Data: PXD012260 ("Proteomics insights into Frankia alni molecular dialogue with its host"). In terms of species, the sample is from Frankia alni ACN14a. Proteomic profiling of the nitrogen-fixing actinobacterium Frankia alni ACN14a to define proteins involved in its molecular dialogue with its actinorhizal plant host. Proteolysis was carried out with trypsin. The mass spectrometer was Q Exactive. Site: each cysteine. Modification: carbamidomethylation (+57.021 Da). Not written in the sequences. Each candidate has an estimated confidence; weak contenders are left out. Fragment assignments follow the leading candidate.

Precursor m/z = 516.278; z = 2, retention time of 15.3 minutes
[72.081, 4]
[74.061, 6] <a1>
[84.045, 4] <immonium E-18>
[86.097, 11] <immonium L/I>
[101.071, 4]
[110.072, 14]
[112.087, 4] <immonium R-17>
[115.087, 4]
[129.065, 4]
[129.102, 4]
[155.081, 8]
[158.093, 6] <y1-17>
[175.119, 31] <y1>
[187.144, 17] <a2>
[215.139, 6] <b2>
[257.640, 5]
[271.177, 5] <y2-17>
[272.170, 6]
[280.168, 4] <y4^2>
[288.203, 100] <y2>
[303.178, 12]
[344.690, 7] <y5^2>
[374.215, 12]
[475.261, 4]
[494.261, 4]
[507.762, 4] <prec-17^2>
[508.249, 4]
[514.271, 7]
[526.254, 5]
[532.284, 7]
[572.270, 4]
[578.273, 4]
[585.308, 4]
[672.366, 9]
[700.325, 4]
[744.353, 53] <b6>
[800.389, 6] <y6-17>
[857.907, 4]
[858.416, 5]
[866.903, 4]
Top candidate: TLEERDIR
Confidence in the match: almost certain
Theoretical neutral mass: 1030.5407 Da
Explained intensity: 64%
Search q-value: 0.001
From protein: Glutamine synthetase 2 (Glutamate--ammonia ligase 2) (glnA1, Q0RFE0)